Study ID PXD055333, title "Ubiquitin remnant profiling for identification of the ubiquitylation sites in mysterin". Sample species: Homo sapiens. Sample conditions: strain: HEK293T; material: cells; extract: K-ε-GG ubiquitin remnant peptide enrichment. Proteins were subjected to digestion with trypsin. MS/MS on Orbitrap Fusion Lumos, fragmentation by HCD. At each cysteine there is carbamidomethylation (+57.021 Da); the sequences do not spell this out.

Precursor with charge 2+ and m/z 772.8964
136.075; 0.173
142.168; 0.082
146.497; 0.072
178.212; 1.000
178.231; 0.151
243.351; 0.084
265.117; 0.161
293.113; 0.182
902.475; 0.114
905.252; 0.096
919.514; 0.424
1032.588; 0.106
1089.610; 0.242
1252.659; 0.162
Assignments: 136.075: imm(Y), 265.117: a2, 293.113: b2, 902.475: y6-NH3, 919.514: y6, 1032.588: y7, 1089.610: y8, 1252.659: y9
Assignment: YEYGIFNQK(gg)IR
Probability correct: 90%
Mods: a diglycine remnant of ubiquitin on K9
Formula: C71H105N19O20
Calculated mass: 1543.7783 Da
Precursor mass error: -0.1 ppm
Cleavages seen: 4 of 10
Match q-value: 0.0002
Measured neutral mass: 1543.778 Da
Order not fixed by the main ion series: Y1-E2, F6-R11